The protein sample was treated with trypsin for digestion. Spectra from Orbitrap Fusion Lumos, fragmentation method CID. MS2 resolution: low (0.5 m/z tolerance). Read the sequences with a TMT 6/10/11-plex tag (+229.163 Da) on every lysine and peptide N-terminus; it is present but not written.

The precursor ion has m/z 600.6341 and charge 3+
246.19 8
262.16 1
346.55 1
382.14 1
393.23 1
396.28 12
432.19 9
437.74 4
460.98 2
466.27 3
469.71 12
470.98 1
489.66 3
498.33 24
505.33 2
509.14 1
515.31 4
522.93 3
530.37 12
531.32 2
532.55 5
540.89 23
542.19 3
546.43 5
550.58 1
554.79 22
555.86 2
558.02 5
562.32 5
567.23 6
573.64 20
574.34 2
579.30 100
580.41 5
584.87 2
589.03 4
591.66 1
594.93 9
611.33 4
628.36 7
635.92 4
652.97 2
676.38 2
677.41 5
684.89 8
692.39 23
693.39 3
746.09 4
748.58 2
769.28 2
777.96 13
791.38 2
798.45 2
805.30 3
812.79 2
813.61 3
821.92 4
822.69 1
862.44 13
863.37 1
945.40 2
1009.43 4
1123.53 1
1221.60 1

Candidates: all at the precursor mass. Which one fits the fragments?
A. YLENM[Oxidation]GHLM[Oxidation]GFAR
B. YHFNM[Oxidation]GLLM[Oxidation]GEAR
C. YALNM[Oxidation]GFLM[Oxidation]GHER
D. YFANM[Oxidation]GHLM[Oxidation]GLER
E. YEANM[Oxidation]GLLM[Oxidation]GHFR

Which one? B, YHFNM[Oxidation]GLLM[Oxidation]GEAR.

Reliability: 0.99
Fragment matches: 246.19 -> y2 | 396.28 -> b4^2+ | 432.19 -> y4 | 469.71 -> b5^2+ | 498.33 -> b6^2+ | 505.33 -> y9^2+ | 530.37 -> b2 | 531.32 -> b2 isotope | 554.79 -> b7^2+ | 579.30 -> y5 | 580.41 -> y5 isotope | 594.93 -> prec-18^3+ | 611.33 -> b8^2+ | 635.92 -> y11^2+ | 677.41 -> b3 | 684.89 -> b9^2+ | 692.39 -> y6 | 693.39 -> y6 isotope | 777.96 -> b11^2+ | 791.38 -> b4 | 813.61 -> b12^2+ | 862.44 -> y8 | 863.37 -> y8 isotope | 1009.43 -> y9 | 1123.53 -> y10